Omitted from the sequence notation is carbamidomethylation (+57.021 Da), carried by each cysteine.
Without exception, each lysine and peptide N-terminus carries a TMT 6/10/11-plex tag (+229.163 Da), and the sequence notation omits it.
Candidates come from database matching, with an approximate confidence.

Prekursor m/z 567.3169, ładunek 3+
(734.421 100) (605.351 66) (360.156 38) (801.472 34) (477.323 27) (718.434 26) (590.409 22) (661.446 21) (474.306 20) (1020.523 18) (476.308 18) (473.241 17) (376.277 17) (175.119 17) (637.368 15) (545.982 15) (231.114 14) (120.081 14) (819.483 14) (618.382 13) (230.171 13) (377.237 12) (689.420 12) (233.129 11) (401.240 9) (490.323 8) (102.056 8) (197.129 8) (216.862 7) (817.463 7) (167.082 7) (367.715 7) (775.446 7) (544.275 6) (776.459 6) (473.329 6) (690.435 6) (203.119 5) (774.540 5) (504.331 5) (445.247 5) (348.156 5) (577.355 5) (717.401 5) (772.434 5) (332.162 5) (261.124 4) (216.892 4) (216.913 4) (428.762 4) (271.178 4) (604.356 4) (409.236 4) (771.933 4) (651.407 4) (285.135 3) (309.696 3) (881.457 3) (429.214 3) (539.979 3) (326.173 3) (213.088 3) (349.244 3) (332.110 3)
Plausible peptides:
#1 FVELTM[Oxidation]PYSVIR (very strong)
Mods: oxidation on M6 | Molecular formula: C76[13C]4H127N16[15N]O21S | Theoretical neutral mass: 1698.9218 Da | Precursor error: +4.2 ppm | Intensity explained: 55% | Bonds covered: 9 of 11 | Specificity: one end was not made by the enzyme
Matched peaks:
y1	175.119
y4	474.306
y5	637.368
y6	734.421
y6^2+	367.715
y7	881.457
b1	377.237
b2	476.308
b3	605.351
b4	718.434
b5	819.483
y2-NH3	271.178
y6-NH3	717.401
y7-CH4SO	817.463
b5-H2O	801.472
a1	349.244
a3	577.355
precursor-CH4SO^3+	545.982
internal-PY-CO	233.129
internal-PY	261.124
internal-PYS	348.156
imm E	102.056
imm F	120.081
tag ion	230.171

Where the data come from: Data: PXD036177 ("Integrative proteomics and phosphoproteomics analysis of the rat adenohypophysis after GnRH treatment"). The sample under study is from Rattus norvegicus. Conditions of this sample: material: adenohypophysis; multiplexed conditions: negative control and GnRH (gonadorelin) treated. Digestion was done with trypsin. Fragmentation by HCD; spectra measured on Q Exactive HF.